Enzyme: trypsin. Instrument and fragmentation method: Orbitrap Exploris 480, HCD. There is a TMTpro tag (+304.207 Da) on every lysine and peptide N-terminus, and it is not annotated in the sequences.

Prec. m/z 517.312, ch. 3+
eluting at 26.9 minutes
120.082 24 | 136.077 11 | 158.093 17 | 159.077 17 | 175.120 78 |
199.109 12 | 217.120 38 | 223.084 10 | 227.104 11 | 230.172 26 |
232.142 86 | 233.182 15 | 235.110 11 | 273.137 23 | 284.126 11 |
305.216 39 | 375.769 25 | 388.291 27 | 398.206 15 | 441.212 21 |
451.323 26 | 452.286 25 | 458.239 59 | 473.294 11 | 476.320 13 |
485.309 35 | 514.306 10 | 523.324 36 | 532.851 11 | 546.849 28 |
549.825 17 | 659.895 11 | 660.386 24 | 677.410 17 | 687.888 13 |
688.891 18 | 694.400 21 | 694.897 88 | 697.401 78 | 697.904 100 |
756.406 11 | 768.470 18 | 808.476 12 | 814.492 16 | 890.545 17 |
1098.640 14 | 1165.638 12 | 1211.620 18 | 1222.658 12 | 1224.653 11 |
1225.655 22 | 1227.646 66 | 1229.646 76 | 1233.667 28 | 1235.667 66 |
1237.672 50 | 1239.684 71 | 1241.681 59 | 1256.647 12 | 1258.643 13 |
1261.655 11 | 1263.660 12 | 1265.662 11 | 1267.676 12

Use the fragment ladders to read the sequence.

The precursor has m/z 517.312 and charge 3+, which gives a neutral mass of 1548.914 Da.

y series | from C-terminus | start H2O + H+ (19.018):
y1 175.120: +156.102 = R
y2 232.142: +57.022 = G
y4 458.239: +226.097 = a gap (could be E + P, in either order)
y5 890.545: +432.306 = K(+304.21)
y7 1098.640: +208.095 = a gap (could be A + H, in either order)
Remaining mass between the last y ion and MH+: 451.28 = F with the terminal +304.21

The b-ion series, read from the N-terminus, with a start of 1.007 (one proton):
b1 452.286: +451.279 = F with the terminal +304.21
b2 523.324: +71.038 = A
b3 660.386: +137.062 = H

What the steps support is FAHK[226.097 Da]GR; they leave the rest open.

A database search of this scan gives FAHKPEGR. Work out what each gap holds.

226.097: PE, 226.095 by calculation
Peptide mass: 1548.902 Da (calculated).

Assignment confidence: almost certain, 99%
Labelled peaks: [(120.082, "immonium F"), (158.093, "y1-NH3"), (175.120, "y1"), (232.142, "y2"), (284.126, "int. PEG"), (305.216, "whole tag"), (441.212, "y4-NH3"), (452.286, "b1"), (458.239, "y4"), (514.306, "y6^2"), (523.324, "b2"), (546.849, "b4^2"), (549.825, "y7^2"), (659.895, "b6^2"), (660.386, "b3"), (890.545, "y5"), (1098.640, "y7")]